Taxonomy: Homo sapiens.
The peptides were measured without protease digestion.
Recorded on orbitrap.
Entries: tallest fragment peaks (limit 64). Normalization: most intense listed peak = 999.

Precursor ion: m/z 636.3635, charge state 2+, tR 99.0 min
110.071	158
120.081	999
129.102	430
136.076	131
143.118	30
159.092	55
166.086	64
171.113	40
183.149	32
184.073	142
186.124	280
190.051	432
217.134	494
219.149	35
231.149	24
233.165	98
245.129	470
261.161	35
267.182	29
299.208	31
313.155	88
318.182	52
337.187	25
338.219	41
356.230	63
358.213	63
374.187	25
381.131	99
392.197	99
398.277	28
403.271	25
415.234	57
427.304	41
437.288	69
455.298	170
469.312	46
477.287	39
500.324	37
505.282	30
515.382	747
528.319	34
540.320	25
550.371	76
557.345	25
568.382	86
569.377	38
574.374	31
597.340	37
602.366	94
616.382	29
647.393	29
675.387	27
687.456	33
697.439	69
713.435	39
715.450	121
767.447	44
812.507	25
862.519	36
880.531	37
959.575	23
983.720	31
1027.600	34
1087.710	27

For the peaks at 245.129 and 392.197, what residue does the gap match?
The interval measures 147.068 and matches phenylalanine (F), residue mass 147.068.

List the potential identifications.
FPFIGLGKVFF (secure)

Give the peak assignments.
166.086 y1
313.155 y2
540.320 y4
597.340 y5
767.447 y7
880.531 y8
1027.600 y9
245.129 b2
392.197 b3
505.282 b4
675.387 b6
959.575 b9
374.187 b3-18
217.134 a2
477.287 a4
647.393 a6
299.208 internal-LGK
318.182 internal-FIG
356.230 internal-GLGK
358.213 internal-PFI
398.277 internal-LGKV
415.234 internal-PFIG
528.319 internal-PFIGL
120.081 imm F

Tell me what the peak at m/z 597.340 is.
m/z 597.340 is identified as y5, representing the last 5 residues (GKVFF), charge 1+.

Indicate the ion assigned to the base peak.
Identity of m/z 120.081: imm F - the immonium ion of phenylalanine.

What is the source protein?
Lysosomal dipeptide transporter MFSD1 (MFSD1, Q9H3U5), residues 281 to 291.